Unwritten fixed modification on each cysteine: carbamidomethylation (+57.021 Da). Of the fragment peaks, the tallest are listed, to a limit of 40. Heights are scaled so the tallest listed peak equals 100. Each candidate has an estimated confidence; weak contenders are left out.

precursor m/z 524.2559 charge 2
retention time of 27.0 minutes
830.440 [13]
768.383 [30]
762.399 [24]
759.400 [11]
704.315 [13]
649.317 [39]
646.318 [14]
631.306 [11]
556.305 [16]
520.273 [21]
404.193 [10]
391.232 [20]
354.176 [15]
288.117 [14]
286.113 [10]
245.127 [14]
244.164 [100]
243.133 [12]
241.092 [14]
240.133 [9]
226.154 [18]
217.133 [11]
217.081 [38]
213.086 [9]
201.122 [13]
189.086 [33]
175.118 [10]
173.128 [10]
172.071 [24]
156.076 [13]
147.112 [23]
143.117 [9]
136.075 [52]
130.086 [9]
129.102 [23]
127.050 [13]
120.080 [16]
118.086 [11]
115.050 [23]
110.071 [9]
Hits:
- GGGNLEEFPK (0.99)
Elemental formula: C46H70N12O16; Precursor mass error: -5.7 ppm; Intensity explained: 51%; Bond coverage: 8 of 9; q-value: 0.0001; Neutral mass: 1046.497 Da; Specificity: one end was not made by the enzyme; Order not shown by the fragments: none
Fragment annotation: 115.050 is b2+; 120.080 is Imm-F; 129.102 is y1-H2O+; 130.086 is y1-NH3+; 147.112 is y1+; 172.071 is b3+; 217.133 is FP-CO internal; 226.154 is y2-H2O+; 243.133 is LE internal; 244.164 is y2+; 245.127 is FP internal; 286.113 is b4+; 391.232 is y3+; 520.273 is y4+; 631.306 is y5-H2O+; 649.317 is y5+; 762.399 is y6+

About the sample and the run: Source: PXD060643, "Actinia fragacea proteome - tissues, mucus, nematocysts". The sample derives from Actinia fragacea. Proteome survey of the sea anemone Actinia fragacea, comparing the venomous nematocyst extract with four tissues (acrorhagi, tentacles, mesenteric filaments, column) and mucus secretion. Nematocysts were isolated from pooled tentacles of specimen batches, and tissues and mucus were dissected from three specimens, to catalogue toxins, antimicrobial peptides and other bioactive proteins. Sample conditions: extract: SDT buffer protein extract, trypsin digest. Protein cleavage by trypsin. The mass spectrometer used was Q Exactive HF, with HCD as the fragmentation method.